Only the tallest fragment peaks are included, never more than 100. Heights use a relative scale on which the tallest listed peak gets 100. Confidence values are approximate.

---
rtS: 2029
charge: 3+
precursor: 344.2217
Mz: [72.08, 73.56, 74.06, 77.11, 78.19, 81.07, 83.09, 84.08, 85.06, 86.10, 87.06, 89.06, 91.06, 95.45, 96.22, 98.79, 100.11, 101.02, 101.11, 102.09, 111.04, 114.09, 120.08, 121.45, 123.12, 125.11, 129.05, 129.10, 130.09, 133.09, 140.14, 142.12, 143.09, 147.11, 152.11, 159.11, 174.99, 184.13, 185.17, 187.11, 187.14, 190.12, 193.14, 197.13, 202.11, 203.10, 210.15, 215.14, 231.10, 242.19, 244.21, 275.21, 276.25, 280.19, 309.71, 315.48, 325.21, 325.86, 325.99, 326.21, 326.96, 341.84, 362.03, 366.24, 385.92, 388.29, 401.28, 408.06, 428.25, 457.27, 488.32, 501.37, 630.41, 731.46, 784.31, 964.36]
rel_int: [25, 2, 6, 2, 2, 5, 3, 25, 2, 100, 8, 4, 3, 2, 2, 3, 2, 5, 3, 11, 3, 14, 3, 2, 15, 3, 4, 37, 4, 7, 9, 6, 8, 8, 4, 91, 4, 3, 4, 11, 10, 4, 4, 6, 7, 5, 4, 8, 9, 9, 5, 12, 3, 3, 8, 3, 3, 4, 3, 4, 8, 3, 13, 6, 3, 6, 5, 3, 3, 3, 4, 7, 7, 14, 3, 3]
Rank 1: SVLTELLKK - 99%
Chemical formula: C47H87N11O14; Monoisotopic mass: 1029.6434 Da; Bond coverage: 7 of 8; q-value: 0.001; Species: Homo sapiens; Stretches of unproven order: S1-V2
Fragment matches: 147.11 y1, 74.06 y1++, 275.21 y2, 388.29 y3, 501.37 y4, 630.41 y5, 731.46 y6, 366.24 y6++, 187.11 b2, 129.10 y1-H2O, 130.09 y1-NH3, 159.11 a2, 187.14 LT-CO internal, 197.13 LT-H2O internal, 203.10 TE-CO internal, 215.14 LT internal, 231.10 TE internal, 242.19 LK internal, 457.27 LTEL internal, 72.08 imm. V, 84.08 imm. K-NH3, 86.10 imm. L/I, 101.11 imm. K

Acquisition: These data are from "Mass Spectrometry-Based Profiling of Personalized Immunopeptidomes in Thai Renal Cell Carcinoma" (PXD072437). Sampled organism(s): Homo sapiens. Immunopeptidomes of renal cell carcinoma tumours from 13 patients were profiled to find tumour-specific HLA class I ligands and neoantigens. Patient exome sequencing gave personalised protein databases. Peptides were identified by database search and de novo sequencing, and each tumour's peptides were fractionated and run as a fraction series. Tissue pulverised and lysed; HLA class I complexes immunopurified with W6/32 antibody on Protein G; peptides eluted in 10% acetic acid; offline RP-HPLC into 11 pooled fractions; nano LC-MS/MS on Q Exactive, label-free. Conditions of this sample: material: kidney tumour tissue; clinical group: renal cell carcinoma; extract: HLA class I immunopeptides (W6/32 immunoprecipitation); fraction: 6. No protease digestion was performed before the peptides were measured. Mass spectrometer: Q Exactive HF.